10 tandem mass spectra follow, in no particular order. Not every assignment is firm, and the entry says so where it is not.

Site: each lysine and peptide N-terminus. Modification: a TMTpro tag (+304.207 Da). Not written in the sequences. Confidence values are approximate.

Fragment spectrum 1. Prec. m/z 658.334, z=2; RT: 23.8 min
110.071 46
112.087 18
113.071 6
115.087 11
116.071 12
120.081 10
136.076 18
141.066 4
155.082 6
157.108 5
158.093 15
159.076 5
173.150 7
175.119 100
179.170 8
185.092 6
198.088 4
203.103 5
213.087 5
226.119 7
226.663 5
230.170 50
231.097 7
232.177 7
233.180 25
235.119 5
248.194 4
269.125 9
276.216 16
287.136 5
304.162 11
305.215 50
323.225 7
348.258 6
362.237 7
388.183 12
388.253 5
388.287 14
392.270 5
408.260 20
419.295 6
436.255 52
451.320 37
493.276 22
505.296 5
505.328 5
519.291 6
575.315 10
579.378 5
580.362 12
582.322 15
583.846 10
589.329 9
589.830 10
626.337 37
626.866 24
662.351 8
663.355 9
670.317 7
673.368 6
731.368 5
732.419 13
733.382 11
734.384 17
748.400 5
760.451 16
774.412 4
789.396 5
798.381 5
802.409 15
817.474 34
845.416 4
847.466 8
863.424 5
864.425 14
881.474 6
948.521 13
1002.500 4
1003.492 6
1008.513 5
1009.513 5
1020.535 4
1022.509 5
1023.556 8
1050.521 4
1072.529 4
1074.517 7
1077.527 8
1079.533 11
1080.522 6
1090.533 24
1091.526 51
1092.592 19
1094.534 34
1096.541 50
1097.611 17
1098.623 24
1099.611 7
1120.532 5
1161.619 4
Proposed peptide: M(ox)MASGLTER
Estimated confidence: weak, 50%
Also possible: MM(ox)ASGLTER (weak, 45%)
Positional isomers that this scan does not fully resolve.
Annotated peaks, taking the likeliest candidate: 175.119 y1, 304.162 y2, 575.315 y5, 662.351 y6, 733.382 y7, 864.425 y8, 798.381 b5, 157.108 y1-H2O, 158.093 y1-NH3, 287.136 y2-NH3, 388.183 y3-NH3, 519.291 b2-CH4SO, 734.384 b5-CH4SO, 847.466 b6-CH4SO, 948.521 b7-CH4SO, 626.337 a3, 112.087 immonium R-NH3, 305.215 cleaved tag

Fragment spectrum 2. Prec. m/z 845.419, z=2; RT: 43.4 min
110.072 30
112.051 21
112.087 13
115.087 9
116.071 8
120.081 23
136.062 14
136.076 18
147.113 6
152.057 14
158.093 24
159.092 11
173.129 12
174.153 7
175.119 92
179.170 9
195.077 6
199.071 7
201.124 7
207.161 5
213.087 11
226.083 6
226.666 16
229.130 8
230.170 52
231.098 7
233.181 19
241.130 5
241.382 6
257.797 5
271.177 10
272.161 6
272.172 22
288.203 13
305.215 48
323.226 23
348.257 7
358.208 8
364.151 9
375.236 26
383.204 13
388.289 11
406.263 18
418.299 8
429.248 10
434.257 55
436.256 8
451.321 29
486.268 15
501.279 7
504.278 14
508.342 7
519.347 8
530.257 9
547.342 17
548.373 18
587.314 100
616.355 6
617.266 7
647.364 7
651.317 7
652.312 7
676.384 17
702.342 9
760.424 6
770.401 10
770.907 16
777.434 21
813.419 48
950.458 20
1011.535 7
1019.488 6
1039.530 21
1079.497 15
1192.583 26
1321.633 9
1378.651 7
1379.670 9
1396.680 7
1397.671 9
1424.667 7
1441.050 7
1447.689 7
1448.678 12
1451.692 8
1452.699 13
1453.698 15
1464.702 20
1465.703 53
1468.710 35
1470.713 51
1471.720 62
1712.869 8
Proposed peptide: EIETFDM(ox)ESLR
Estimated confidence: very strong, 99%
Also possible: -
Bond coverage: 9 of 10 | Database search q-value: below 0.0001
Annotated peaks: 175.119 y1, 288.203 y2, 375.236 y3, 504.278 y4, 651.317 y5, 434.257 b1, 547.342 b2, 676.384 b3, 777.434 b4, 1039.530 b6, 158.093 y1-NH3, 271.177 y2-NH3, 358.208 y3-NH3, 486.268 y4-H2O, 587.314 y5-CH4SO, 702.342 y6-CH4SO, 950.458 y8-CH4SO, 1079.497 y9-CH4SO, 1192.583 y10-CH4SO, 406.263 a1, 519.347 a2, 1011.535 a6, 813.419 prec-CH4SO²⁺, 364.151 internal TFD, 112.087 immonium R-NH3, 120.081 immonium F, 305.215 cleaved tag

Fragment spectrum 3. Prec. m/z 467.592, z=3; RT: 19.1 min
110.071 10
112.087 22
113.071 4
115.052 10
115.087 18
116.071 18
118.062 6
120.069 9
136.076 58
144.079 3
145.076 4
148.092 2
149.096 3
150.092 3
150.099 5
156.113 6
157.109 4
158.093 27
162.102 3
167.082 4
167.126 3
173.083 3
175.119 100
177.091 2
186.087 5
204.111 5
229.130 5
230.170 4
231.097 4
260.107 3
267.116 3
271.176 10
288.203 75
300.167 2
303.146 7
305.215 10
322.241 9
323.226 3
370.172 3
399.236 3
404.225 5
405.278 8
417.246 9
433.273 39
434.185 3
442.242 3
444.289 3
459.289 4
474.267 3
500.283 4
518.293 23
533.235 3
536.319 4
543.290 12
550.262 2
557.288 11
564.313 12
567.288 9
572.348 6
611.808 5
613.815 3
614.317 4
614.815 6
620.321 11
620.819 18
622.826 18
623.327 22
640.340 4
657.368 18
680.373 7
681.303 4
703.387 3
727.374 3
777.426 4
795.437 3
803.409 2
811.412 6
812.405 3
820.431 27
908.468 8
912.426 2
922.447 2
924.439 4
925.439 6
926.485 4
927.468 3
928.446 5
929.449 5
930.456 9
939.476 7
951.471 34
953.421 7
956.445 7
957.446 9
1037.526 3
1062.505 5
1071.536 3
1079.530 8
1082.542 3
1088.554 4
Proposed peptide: QMYRTEIR
Estimated confidence: very strong, 99%
Also possible: -
Bond coverage: 7 of 7 | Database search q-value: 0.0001
Annotated peaks: 175.119 y1, 288.203 y2, 417.246 y3, 518.293 y4, 433.273 b1, 564.313 b2, 727.374 b3, 442.242 b4²⁺, 557.288 b6²⁺, 157.109 y1-H2O, 158.093 y1-NH3, 271.176 y2-NH3, 399.236 y3-H2O, 500.283 y4-H2O, 657.368 y5-NH3, 820.431 y6-NH3, 951.471 y7-NH3, 405.278 a1, 536.319 a2, 231.097 internal TE, 550.262 internal YRTE, 112.087 immonium R-NH3, 136.076 immonium Y, 305.215 cleaved tag

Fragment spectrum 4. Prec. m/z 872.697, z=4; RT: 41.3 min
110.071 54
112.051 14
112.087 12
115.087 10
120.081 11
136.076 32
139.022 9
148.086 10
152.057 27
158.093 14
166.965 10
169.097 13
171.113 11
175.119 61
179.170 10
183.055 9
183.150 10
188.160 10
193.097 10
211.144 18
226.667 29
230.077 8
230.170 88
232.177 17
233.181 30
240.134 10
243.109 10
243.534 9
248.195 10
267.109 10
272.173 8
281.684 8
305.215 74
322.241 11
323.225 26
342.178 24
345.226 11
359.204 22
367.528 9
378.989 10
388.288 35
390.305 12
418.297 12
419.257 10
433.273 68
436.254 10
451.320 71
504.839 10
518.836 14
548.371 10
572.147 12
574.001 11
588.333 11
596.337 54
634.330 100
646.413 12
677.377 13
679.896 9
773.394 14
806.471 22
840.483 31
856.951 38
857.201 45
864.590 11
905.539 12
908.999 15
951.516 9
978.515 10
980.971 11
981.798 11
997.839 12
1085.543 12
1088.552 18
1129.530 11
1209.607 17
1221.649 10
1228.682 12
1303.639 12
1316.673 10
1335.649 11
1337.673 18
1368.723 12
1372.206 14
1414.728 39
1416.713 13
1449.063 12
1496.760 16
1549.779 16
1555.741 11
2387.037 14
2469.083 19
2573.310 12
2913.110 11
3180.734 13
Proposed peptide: QYPLVTPNEERNVM(ox)EEGKDFQPSR
Estimated confidence: strong, 90%
Also possible: -
Bond coverage: 8 of 23 | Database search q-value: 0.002
Annotated peaks: 175.119 y1, 359.204 y3, 634.330 y5, 1496.760 y10, 433.273 b1, 596.337 b2, 806.471 b4, 905.539 b5, 158.093 y1-NH3, 342.178 y3-NH3, 1221.649 y8-NH3, 112.087 immonium R-NH3, 120.081 immonium F, 136.076 immonium Y, 305.215 cleaved tag

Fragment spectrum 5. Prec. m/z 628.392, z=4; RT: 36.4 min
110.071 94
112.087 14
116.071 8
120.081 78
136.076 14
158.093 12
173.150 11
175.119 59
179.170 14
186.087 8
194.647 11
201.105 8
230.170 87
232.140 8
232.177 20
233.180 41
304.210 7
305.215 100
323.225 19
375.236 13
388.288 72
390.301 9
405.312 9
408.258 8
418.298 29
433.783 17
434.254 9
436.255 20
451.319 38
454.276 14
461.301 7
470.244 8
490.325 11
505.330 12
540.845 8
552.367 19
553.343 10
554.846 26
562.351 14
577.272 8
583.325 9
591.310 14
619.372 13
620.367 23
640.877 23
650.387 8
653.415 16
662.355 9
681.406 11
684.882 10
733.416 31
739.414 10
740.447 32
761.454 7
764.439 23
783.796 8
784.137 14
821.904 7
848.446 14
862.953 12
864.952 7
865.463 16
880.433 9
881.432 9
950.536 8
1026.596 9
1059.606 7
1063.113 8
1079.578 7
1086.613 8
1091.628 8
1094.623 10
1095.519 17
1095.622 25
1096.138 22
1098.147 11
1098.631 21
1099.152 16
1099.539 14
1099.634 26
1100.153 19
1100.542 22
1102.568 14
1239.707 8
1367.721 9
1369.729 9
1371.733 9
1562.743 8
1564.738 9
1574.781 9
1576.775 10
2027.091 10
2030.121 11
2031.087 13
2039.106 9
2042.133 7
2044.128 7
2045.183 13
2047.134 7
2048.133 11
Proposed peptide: MKIEEVKSTTK
Estimated confidence: strong, 90%
Also possible: -
Bond coverage: 6 of 10 | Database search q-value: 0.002
Annotated peaks: 451.319 y1, 552.367 y2, 653.415 y3, 740.447 y4, 436.255 b1, 620.367 b5²⁺, 408.258 a1, 305.215 cleaved tag

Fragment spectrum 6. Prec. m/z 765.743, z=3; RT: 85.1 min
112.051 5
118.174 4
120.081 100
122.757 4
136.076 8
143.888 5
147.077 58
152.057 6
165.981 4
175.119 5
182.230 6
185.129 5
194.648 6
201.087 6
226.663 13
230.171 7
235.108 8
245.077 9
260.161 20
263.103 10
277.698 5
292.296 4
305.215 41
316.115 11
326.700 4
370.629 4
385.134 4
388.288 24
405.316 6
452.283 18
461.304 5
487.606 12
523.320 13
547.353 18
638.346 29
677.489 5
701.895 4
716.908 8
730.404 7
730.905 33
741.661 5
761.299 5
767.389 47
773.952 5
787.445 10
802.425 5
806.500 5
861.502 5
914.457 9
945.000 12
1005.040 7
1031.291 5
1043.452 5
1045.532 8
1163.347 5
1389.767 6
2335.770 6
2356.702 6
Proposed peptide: FADEFNKLAEDFLQ
Estimated confidence: very strong, 99%
Also possible: -
Bond coverage: 10 of 13 | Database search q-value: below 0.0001
Annotated peaks: 147.077 y1, 260.161 y2, 452.283 b1, 523.320 b2, 638.346 b3, 767.389 b4, 914.457 b5, 730.905 b7²⁺, 787.445 b8²⁺, 945.000 b11²⁺, 185.129 internal LA, 201.087 internal AE, 235.108 internal DF-CO, 245.077 internal DE, 263.103 internal DF, 316.115 internal ADE, 547.353 internal NK, 120.081 immonium F, 305.215 cleaved tag

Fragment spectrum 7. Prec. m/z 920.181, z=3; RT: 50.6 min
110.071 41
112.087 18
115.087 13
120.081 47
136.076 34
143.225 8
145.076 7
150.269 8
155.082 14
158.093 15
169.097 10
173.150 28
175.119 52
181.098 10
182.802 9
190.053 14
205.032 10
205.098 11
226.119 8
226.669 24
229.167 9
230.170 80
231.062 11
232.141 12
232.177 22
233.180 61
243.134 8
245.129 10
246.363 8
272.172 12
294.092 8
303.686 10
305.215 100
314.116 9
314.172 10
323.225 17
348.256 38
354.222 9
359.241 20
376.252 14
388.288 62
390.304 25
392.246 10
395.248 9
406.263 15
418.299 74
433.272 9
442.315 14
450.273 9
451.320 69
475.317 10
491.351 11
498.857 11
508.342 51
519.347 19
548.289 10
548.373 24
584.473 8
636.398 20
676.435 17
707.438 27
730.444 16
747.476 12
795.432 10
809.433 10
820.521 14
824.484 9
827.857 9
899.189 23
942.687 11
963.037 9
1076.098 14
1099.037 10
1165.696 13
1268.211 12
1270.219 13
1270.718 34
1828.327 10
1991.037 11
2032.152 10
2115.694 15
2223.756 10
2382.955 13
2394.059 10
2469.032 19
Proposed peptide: LTM(ox)QVSSLQREPFTIAQGK
Estimated confidence: strong, 90%
Also possible: -
Bond coverage: 8 of 18 | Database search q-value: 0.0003
Annotated peaks: 451.320 y1, 508.342 y2, 636.398 y3, 707.438 y4, 354.222 y4²⁺, 820.521 y5, 1165.696 y8, 418.299 b1, 519.347 b2, 730.444 b4-CH4SO, 390.304 a1, 491.351 a2, 112.087 immonium R-NH3, 120.081 immonium F, 305.215 cleaved tag

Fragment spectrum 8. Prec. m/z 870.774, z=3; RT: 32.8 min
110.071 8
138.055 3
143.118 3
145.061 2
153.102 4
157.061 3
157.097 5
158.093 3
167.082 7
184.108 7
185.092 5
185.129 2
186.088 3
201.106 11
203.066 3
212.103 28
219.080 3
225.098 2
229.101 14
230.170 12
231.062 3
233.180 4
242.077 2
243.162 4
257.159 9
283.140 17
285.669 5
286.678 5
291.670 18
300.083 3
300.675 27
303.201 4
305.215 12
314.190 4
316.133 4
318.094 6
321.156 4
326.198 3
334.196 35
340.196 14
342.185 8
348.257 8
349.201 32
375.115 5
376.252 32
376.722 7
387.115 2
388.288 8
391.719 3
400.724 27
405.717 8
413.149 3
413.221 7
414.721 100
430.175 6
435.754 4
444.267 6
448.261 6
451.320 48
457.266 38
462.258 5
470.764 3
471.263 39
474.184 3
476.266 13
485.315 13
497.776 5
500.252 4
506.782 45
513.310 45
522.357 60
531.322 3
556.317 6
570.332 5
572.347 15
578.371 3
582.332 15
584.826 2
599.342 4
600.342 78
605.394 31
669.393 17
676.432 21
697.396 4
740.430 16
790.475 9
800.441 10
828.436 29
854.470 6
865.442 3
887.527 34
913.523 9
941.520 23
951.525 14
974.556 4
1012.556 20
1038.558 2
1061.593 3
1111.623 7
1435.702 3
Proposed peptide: AHSPMIAVGSDDSSPNAM(ox)AK
Estimated confidence: very strong, 99%
Also possible: -
Bond coverage: 16 of 19 | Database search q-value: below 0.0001
Annotated peaks: 451.320 y1, 522.357 y2, 669.393 y3, 740.430 y4, 854.470 y5, 951.525 y6, 476.266 y6²⁺, 1038.558 y7, 376.252 b1, 513.310 b2, 257.159 b2²⁺, 600.342 b3, 300.675 b3²⁺, 697.396 b4, 349.201 b4²⁺, 828.436 b5, 414.721 b5²⁺, 941.520 b6, 471.263 b6²⁺, 1012.556 b7, 506.782 b7²⁺, 1111.623 b8, 556.317 b8²⁺, 584.826 b9²⁺, 605.394 y3-CH4SO, 676.432 y4-CH4SO, 790.475 y5-CH4SO, 887.527 y6-CH4SO, 444.267 y6-CH4SO²⁺, 974.556 y7-CH4SO, 1061.593 y8-CH4SO, 1435.702 y12-CH4SO, 582.332 b3-H2O, 291.670 b3-H2O²⁺, 340.196 b4-H2O²⁺, 405.717 b5-H2O²⁺, 462.258 b6-H2O²⁺, 497.776 b7-H2O²⁺, 348.257 a1, 485.315 a2, 572.347 a3, 800.441 a5, 913.523 a6, 145.061 internal GS, 157.097 internal VG, 158.093 internal NA-CO, 167.082 internal SP-H2O, 184.108 internal PN-CO, 185.092 internal SP, 185.129 internal IA, 186.088 internal NA, 201.106 internal PM-CO, 203.066 internal SD, 212.103 internal PN, 219.080 internal AM(ox), 225.098 internal HS, 229.101 internal PM, 231.062 internal DD, 283.140 internal PNA, 300.083 internal SDD-H2O, 316.133 internal SPM, 318.094 internal SDD, 342.185 internal PMI, 375.115 internal GSDD, 413.221 internal PMIA, 430.175 internal PNAM(ox), 110.071 immonium H, 305.215 cleaved tag

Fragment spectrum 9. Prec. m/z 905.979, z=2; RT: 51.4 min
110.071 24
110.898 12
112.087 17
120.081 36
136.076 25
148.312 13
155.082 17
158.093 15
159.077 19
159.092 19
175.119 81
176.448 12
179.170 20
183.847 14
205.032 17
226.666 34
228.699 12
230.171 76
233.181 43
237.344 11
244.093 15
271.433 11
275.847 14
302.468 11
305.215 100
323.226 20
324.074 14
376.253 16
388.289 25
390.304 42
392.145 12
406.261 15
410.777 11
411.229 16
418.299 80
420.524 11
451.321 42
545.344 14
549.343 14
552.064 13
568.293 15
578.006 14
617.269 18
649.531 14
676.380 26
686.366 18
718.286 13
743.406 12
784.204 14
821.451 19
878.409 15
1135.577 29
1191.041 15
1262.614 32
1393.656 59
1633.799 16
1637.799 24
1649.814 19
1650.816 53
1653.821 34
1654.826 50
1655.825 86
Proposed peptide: IMGGASANEMLLSGR
Estimated confidence: strong, 90%
Also possible: -
Bond coverage: 6 of 14 | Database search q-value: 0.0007
Annotated peaks: 175.119 y1, 545.344 y5, 676.380 y6, 1262.614 y13, 1393.656 y14, 418.299 b1, 549.343 b2, 821.451 b6, 1135.577 b9, 158.093 y1-NH3, 390.304 a1, 112.087 immonium R-NH3, 305.215 cleaved tag

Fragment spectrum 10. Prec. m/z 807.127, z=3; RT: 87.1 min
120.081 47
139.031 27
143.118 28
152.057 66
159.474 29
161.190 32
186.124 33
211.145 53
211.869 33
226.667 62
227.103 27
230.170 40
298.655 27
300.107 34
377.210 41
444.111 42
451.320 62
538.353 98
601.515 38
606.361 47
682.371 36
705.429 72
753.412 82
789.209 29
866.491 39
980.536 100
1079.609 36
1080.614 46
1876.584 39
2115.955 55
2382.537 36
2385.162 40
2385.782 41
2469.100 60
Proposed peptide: VYDALNVLMAM(ox)NIISK
Estimated confidence: weak, 55%
Also possible: VYDALNVLM(ox)AMNIISK (very weak, 30%)
Positional isomers that this scan does not fully resolve.
Annotated peaks, taking the likeliest candidate: 451.320 y1, 538.353 y2, 682.371 b3, 753.412 b4, 866.491 b5, 980.536 b6, 1079.609 b7, 1080.614 b7 M+1

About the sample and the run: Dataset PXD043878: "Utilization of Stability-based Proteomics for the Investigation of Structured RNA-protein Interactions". The sample was taken from Homo sapiens. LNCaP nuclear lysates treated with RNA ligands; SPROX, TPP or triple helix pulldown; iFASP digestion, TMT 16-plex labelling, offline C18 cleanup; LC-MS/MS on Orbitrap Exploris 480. Conditions of this sample: strain: LNCaP; material: nuclear lysate. The peptides result from digestion with trypsin. Fragmentation was carried out by HCD, with Orbitrap Exploris 480 as the instrument.